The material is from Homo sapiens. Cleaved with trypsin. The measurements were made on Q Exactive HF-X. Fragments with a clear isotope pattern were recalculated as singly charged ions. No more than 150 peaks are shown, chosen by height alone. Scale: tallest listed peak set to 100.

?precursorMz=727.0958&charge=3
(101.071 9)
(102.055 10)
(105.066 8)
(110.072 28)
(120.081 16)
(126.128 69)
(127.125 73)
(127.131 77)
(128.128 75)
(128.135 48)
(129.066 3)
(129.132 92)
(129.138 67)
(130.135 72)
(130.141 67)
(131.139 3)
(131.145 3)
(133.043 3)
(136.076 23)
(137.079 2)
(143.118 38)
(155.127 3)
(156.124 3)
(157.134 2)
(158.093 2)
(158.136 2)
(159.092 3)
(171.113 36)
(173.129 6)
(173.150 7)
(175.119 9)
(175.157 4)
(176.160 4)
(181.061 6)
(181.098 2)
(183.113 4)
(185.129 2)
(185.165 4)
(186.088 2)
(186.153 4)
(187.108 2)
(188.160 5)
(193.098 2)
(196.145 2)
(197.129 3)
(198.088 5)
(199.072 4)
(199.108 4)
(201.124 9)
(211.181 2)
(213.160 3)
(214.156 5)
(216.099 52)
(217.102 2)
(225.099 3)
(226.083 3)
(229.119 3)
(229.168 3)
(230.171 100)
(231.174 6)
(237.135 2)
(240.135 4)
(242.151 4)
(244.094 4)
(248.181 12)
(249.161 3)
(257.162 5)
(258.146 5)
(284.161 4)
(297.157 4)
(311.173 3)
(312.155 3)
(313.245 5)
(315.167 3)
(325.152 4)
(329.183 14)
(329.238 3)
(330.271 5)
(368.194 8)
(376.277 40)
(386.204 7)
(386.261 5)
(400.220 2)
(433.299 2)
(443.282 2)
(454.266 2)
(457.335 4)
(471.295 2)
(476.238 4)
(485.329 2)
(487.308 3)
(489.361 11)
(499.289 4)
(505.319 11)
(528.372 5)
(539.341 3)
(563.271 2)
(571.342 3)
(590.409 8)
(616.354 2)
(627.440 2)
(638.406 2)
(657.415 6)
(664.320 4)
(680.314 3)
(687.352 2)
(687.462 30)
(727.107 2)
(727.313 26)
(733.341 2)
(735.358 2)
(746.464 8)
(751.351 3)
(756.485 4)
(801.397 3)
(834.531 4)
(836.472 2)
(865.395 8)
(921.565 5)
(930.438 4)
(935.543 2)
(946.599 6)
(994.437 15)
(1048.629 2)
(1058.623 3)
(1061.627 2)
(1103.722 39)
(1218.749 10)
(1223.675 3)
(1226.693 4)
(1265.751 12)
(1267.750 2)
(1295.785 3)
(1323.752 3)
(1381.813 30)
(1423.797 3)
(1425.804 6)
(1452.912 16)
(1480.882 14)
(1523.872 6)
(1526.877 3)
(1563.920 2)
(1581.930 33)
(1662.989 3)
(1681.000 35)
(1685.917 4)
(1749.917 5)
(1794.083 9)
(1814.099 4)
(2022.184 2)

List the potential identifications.
AVSQIVTVYDK(+229.16)LQEK(+229.16), secure, 99%

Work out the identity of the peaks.
- Imm-Q, 101.071
- Imm-E, 102.055
- reporter ion, 126.128
- reporter ion, 127.125
- reporter ion, 127.131
- reporter ion, 128.128
- reporter ion, 128.135
- reporter ion, 129.132
- reporter ion, 129.138
- reporter ion, 130.135
- reporter ion, 130.141
- reporter ion, 131.139
- reporter ion, 131.145
- Imm-Y, 136.076
- Imm-Y iso1, 137.079
- a2, 143.118
- b2, 171.113
- whole tag, 230.171
- whole tag iso1, 231.174
- b3-H2O, 240.135
- b3, 258.146
- VSQ-H2O internal, 297.157
- SQI-H2O internal, 311.173
- VSQ internal, 315.167
- SQI internal, 329.183
- b4-H2O, 368.194
- y1, 376.277
- b4, 386.204
- a5, 471.295
- y2-H2O, 487.308
- b5, 499.289
- y2, 505.319
- y3-NH3, 616.354
- y4, 746.464
- y5, 1103.722
- y6, 1218.749
- y7, 1381.813
- y8, 1480.882
- y9-H2O, 1563.920
- y9, 1581.930
- y10-H2O, 1662.989
- y10, 1681.000
- y11, 1794.083

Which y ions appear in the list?
y1, y2, y4, y5, y6, y7, y8, y9, y10 and y11.

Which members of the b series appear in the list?
b2, b3, b4 and b5.

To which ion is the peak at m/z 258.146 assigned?
At m/z 258.146: b3, corresponding to the first 3 residues (AVS), charge 1+.